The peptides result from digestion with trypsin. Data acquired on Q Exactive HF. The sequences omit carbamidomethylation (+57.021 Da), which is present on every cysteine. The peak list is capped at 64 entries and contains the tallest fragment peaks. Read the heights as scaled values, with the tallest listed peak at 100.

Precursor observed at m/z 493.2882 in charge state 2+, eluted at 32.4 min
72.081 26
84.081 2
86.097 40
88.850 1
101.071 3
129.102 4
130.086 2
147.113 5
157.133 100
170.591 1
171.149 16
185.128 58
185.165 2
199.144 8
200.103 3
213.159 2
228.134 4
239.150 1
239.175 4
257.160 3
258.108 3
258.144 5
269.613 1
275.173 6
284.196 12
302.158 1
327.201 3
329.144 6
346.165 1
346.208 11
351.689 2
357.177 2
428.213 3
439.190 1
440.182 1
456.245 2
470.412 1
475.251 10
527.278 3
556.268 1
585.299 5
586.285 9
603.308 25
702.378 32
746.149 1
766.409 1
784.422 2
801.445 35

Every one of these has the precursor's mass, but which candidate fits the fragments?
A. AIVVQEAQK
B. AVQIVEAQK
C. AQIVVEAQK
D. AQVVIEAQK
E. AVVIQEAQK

AIVVQEAQK (A). Compare the matched b and y ions: 11 for A, 4 for B, 5 for C, 5 for D and 6 for E.

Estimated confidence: 99%
Interpreted peaks: 147.113 -> y1 +K; 275.173 -> y2 +Q; 346.208 -> y3 +A; 475.251 -> y4 +E; 603.308 -> y5 +Q; 302.158 -> y5(2+); 702.378 -> y6 +V; 351.689 -> y6(2+); 801.445 -> y7 +V; 185.128 -> b2 +AI; 284.196 -> b3 +V; 129.102 -> y1-H2O; 130.086 -> y1-NH3; 257.160 -> y2-H2O; 258.144 -> y2-NH3; 585.299 -> y5-H2O; 586.285 -> y5-NH3; 784.422 -> y7-NH3; 157.133 -> a2; 171.149 -> int(VV-CO); 185.165 -> int(IV-CO); 199.144 -> int(VV); 200.103 -> int(AQ); 213.159 -> int(IV); 228.134 -> int(VQ); 258.108 -> int(QE); 327.201 -> int(VVQ); 329.144 -> int(QEA); 357.177 -> int(VQE); 428.213 -> int(VQEA); 456.245 -> int(VVQE); 72.081 -> imm. V; 84.081 -> imm. K-NH3; 86.097 -> imm. L/I; 101.071 -> imm. Q